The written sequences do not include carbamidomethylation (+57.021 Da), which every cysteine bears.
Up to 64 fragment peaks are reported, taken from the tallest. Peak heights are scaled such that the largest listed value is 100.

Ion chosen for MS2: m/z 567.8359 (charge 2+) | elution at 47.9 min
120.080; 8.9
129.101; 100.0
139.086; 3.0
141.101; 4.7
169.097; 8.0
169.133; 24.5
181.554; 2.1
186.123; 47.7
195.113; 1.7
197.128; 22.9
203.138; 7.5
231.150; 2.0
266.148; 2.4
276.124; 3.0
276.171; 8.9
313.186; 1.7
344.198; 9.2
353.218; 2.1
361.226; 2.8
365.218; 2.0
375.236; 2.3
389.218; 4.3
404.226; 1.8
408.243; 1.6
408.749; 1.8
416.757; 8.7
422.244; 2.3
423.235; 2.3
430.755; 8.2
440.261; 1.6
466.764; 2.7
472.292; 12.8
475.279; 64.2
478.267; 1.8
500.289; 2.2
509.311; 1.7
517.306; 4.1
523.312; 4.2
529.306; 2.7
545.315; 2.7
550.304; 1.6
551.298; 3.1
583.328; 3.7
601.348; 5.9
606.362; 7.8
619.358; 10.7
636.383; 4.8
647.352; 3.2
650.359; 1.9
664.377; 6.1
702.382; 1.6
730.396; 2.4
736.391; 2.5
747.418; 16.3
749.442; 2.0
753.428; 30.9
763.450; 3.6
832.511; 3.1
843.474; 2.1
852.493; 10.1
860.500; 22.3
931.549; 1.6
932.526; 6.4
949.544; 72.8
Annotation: y2 +LA 203.138 | y4 +FQ 478.267 | y5 +K 606.362 | y6 +F 753.428 | y7 +V 852.493 | y8 +P 949.544 | y8 2+ 475.279 | b2 +GK 186.123 | b5 +PVF 529.306 | b8 +KFQ 932.526 | b8 2+ 466.764 | b9 2+ +L 523.312 | y3-H2O 313.186 | y6-NH3 736.391 | b2-NH3 169.097 | b3-NH3 266.148 | b4-NH3 365.218 | internal PV-CO 169.133 | internal PV 197.128 | internal FK 276.171 | internal PVF 344.198 | internal VFK 375.236 | internal FQL 389.218 | internal KFQ 404.226 | internal FKF 423.235 | internal KPVF 472.292 | internal FKFQ 551.298 | internal PVFKF 619.358 | internal PVFKFQ 747.418 | Imm-F 120.080
Possible peptides:
1. GKPVFKFQLA | confident, 99%
Monoisotopic mass: 1133.6597 Da | Mass error: -2.2 ppm | Explained intensity: 64% | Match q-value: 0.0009 | Taxon: Homo sapiens | Observed mass: 1133.657 Da

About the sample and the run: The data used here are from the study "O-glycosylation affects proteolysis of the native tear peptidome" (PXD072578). Species of origin: Homo sapiens. The sample: material: tear fluid; extract: endogenous peptides (10 kDa filtrate). The workflow contained no protease digestion step. Spectra were acquired by HCD fragmentation; the instrument was Orbitrap Eclipse.